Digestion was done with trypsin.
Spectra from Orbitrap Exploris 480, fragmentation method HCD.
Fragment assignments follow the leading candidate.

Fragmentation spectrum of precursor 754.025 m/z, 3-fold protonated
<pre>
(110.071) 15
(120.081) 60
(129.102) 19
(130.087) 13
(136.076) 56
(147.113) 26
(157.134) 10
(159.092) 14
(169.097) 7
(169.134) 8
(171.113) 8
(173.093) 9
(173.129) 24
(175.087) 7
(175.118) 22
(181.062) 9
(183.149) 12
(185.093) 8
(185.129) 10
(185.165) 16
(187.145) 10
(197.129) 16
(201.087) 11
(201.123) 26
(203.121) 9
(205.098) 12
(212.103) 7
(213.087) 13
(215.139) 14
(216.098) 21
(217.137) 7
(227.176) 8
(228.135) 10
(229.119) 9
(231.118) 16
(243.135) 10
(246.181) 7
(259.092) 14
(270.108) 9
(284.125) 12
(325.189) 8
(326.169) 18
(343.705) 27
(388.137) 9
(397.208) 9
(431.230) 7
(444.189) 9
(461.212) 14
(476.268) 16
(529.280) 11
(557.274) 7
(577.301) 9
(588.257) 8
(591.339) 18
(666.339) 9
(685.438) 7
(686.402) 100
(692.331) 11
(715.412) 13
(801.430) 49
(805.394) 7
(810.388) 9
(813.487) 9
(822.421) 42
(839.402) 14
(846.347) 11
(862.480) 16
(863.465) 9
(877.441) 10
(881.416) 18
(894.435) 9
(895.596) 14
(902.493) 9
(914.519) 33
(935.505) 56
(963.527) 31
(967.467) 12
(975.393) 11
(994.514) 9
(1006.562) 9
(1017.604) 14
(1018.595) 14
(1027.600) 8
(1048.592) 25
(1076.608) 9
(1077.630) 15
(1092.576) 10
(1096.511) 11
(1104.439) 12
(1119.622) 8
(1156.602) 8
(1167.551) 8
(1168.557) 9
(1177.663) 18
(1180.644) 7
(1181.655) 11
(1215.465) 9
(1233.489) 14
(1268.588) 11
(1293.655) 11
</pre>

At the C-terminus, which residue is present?
Residue: arginine (R).

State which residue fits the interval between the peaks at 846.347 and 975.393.
The interval measures 129.046 and matches glutamate (E), residue mass 129.043.

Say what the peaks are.
y1 at 175.118, y4 at 476.268, y6 at 686.402, y6++ at 343.705, y7 at 801.430, y8 at 914.519, y9 at 1027.600, b2 at 201.123, b5 at 588.257, b7 at 846.347, b8 at 975.393, b9 at 1104.439, b10 at 1233.489, b10-H2O at 1215.465, a2 at 173.129, int EEE at 388.137

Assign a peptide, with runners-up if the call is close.
SLEEEEEEEEILDPLGIMR
How sure: very high, 99%
Next best: none in contention